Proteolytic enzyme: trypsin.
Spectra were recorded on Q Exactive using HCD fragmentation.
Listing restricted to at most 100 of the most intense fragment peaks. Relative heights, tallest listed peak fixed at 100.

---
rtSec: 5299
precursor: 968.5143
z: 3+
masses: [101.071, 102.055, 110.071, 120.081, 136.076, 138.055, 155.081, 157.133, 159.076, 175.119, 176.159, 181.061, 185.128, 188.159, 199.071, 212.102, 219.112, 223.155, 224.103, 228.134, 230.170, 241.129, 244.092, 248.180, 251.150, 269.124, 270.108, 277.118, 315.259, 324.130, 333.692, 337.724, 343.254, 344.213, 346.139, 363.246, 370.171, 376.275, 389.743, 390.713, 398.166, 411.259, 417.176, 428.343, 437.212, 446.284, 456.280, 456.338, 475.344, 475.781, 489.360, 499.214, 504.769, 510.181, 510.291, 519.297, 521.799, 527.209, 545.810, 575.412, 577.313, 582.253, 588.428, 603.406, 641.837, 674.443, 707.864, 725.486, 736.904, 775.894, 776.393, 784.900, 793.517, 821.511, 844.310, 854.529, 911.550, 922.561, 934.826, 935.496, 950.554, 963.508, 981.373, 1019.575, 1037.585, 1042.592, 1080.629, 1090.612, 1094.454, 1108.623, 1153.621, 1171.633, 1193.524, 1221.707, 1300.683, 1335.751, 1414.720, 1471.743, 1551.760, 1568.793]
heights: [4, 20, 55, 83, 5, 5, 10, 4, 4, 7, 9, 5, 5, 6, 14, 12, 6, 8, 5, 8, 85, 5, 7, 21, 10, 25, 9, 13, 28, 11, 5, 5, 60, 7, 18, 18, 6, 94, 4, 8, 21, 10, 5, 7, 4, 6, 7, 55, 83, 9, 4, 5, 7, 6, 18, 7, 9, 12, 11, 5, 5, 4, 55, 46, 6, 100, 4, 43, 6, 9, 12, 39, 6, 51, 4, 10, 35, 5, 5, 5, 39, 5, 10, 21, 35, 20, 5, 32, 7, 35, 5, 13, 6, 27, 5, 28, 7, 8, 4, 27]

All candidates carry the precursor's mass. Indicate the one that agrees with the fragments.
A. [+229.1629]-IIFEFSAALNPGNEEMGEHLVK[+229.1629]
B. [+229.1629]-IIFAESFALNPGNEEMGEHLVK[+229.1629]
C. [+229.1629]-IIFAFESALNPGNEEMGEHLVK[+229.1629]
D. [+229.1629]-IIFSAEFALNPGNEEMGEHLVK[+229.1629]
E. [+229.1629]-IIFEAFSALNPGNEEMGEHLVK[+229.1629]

Option C: [+229.1629]-IIFAFESALNPGNEEMGEHLVK[+229.1629]. In terms of matched b and y ions, the counts are 24 for A, 25 for B, 27 for C, 24 for D and 25 for E.

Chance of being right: 99%
Assignments:
102.055,E immonium
110.071,H immonium
120.081,F immonium
155.081,PG internal
157.133,AL-28 internal
159.076,SA internal
185.128,AL internal
212.102,NP internal
219.112,FA internal
223.155,HL-28 internal
228.134,LN internal
230.170,cleaved tag
244.092,NE internal
251.150,HL internal
269.124,NPG internal
277.118,FE internal
315.259,a1
324.130,GEH internal
343.254,b1
363.246,y4^2+
376.275,y1
398.166,PGNE internal
428.343,a2
437.212,GEHL internal
456.280,y6^2+
456.338,b2
475.344,y2
521.799,y7^2+
527.209,PGNEE internal
575.412,a3
577.313,y8-18^2+
588.428,y3
603.406,b3
641.837,y9-18^2+
674.443,b4
707.864,y10^2+
725.486,y4
775.894,y12-18^2+
776.393,y12-17^2+
784.900,y12^2+
793.517,a5
821.511,b5
854.529,y5
911.550,y6
922.561,a6
950.554,b6
1019.575,b7-18
1037.585,b7
1042.592,y7
1080.629,a8
1090.612,b8-18
1108.623,b8
1153.621,y8-18
1171.633,y8
1221.707,b9
1300.683,y9
1335.751,b10
1414.720,y10
1471.743,y11
1551.760,y12-17
1568.793,y12